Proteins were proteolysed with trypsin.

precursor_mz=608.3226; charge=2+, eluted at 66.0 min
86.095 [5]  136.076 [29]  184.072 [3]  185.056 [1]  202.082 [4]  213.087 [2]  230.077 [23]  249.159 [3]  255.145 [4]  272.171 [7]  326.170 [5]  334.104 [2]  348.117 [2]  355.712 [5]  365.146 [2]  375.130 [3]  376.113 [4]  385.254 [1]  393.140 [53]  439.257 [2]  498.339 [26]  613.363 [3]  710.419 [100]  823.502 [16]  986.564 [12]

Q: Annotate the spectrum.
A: 272.171 y2 | 385.254 y3 | 498.339 y4 | 613.363 y5 | 710.419 y6 | 355.712 y6++ | 823.502 y7 | 986.564 y8 | 230.077 b2 | 393.140 b3 | 255.145 y2-NH3 | 375.130 b3-H2O | 376.113 b3-NH3 | 202.082 a2 | 365.146 a3 | 213.087 internal PD | 326.170 internal IPD | 439.257 internal IPDL | 86.095 immonium L/I | 136.076 immonium Y

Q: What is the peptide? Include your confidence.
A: NDYIPDLIPR - 99%

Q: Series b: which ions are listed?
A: b2 and b3.

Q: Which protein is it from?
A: Mannose-6-phosphate isomerase (SMACR_09165, A0A8S8ZWY9), residues 218 to 227.

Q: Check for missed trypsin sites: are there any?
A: No.